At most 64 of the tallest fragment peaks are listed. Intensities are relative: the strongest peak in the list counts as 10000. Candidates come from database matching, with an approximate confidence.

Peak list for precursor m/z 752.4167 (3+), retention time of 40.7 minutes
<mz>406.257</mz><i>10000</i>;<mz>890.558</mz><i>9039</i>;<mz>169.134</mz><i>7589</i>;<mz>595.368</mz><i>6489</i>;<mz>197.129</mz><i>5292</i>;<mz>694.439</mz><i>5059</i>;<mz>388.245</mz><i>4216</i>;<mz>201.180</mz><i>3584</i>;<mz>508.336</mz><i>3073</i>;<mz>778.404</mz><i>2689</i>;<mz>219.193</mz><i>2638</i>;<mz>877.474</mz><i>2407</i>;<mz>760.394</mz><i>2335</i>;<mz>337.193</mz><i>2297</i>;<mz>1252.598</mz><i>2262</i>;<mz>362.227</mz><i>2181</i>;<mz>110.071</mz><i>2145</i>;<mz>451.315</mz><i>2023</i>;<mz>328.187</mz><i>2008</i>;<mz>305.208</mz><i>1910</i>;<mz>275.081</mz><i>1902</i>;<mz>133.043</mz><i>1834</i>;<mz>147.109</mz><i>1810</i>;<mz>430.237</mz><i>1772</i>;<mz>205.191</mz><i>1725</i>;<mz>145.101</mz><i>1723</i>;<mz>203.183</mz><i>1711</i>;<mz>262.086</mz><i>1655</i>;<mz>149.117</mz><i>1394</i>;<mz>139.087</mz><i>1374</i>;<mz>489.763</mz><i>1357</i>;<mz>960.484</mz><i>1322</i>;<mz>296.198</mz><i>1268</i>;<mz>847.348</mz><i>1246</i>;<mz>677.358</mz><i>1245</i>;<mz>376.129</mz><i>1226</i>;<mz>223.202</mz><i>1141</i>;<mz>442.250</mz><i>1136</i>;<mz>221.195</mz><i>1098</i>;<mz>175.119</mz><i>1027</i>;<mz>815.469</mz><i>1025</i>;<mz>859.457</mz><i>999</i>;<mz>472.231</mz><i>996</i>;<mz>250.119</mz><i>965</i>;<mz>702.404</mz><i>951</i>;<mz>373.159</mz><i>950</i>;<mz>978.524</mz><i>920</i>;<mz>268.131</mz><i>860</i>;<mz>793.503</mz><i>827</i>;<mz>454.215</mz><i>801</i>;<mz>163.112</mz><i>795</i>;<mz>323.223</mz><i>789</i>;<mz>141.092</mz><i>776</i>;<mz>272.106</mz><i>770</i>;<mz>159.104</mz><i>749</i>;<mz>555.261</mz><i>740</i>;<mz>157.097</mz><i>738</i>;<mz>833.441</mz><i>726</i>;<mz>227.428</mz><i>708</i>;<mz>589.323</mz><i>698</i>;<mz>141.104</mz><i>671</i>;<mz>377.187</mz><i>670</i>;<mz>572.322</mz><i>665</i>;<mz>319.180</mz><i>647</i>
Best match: [+304.2054]-TPC[+71.0371]TVTC[+57.0215]NIPVVSGK[+304.2054]
Match confidence: 75%
Observed mass: 2254.228 Da
Ion assignments: 133.043 imm C(cam), 296.198 PVV internal, 376.129 TC[+57.0215]N internal, 406.257 b1, 451.315 y1, 508.336 y2, 595.368 y3, 677.358 b3, 694.439 y4, 760.394 b4-H2O, 778.404 b4, 793.503 y5, 859.457 b5-H2O, 877.474 b5, 890.558 y6, 978.524 b6, 1252.598 b8

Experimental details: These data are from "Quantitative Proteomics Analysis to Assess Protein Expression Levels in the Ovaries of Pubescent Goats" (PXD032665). The sample comes from Capra hircus. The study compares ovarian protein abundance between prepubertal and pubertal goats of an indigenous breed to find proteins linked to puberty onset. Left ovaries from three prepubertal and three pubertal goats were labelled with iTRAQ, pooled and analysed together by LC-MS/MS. The sample: strain: Anhui white goat; material: ovary; itraq mix: prepubertal and pubertal ovaries. Protease for the digest: trypsin. Data acquired on Q Exactive HF.